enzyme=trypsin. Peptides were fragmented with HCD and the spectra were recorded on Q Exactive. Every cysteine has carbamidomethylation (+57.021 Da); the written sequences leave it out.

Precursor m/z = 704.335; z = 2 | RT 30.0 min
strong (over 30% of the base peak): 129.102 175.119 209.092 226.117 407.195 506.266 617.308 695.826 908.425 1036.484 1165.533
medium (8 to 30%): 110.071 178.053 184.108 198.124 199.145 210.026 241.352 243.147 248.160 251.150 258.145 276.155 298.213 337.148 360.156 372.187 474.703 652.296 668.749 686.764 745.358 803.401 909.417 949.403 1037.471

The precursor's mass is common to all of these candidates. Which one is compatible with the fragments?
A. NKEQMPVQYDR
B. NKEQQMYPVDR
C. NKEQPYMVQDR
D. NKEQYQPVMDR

Pick D, NKEQYQPVMDR. Compare the matched b and y ions: 6 for A, 6 for B, 6 for C and 8 for D.

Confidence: 99%
Peak assignments: [(175.12, "y_1"), (226.12, "b_2-NH3"), (243.15, "b_2"), (258.15, "int(KE)"), (372.19, "b_3"), (617.31, "y_5"), (695.83, "p-NH3^2"), (745.36, "y_6"), (908.43, "y_7"), (1036.48, "y_8"), (1165.53, "y_9")]